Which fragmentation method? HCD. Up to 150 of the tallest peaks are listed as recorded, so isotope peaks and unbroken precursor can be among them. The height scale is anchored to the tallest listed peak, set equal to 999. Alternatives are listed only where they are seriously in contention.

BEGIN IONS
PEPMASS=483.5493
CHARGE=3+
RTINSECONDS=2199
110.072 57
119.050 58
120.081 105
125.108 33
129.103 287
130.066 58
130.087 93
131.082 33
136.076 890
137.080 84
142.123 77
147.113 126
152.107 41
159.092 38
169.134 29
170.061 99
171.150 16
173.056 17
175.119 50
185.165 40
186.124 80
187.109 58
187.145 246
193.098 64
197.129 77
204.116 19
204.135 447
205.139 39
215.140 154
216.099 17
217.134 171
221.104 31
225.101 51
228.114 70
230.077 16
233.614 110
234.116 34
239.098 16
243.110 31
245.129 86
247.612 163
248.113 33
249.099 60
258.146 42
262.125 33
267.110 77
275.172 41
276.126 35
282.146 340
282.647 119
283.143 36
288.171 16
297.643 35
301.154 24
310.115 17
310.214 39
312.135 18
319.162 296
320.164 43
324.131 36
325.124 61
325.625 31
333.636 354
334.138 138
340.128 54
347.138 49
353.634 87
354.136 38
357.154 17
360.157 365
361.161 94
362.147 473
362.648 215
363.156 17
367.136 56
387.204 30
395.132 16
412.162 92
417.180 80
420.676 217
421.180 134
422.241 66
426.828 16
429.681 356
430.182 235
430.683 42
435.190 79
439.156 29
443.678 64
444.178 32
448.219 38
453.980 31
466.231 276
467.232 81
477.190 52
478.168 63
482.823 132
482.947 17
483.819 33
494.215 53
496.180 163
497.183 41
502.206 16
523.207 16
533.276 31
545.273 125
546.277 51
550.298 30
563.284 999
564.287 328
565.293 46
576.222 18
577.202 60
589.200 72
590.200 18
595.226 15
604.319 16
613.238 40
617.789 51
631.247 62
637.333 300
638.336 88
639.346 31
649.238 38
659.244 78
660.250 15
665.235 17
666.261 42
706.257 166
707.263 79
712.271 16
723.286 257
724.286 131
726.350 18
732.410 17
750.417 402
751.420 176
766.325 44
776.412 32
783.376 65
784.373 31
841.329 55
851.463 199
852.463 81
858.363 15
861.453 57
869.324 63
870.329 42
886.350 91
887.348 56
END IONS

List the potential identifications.
GVAEHGDGYPFDGK
How sure: fairly high
Close rivals: none in contention

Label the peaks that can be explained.
147.113 = y1 | 204.135 = y2 | 319.162 = y3 | 466.231 = y4 | 563.284 = y5 | 282.146 = y5 2+ | 726.350 = y6 | 783.376 = y7 | 130.087 = y1-NH3 | 186.124 = y2-H2O | 187.109 = y2-NH3 | 301.154 = y3-H2O | 448.219 = y4-H2O | 545.273 = y5-H2O | 129.103 = a2 | 230.077 = int. GDG | 310.115 = int. HGD | 324.131 = int. EHG | 360.157 = int. PFD | 367.136 = int. HGDG | 417.180 = int. PFDG | 439.156 = int. EHGD | 110.072 = immonium H | 120.081 = immonium F | 136.076 = immonium Y | 137.080 = immonium Y 13C | 205.139 = y2 13C | 282.647 = y5 2+ 13C | 320.164 = y3 13C | 361.161 = int. PFD 13C | 467.232 = y4 13C | 546.277 = y5-H2O 13C | 564.287 = y5 13C | 565.293 = y5 13C2 | 784.373 = y7 13C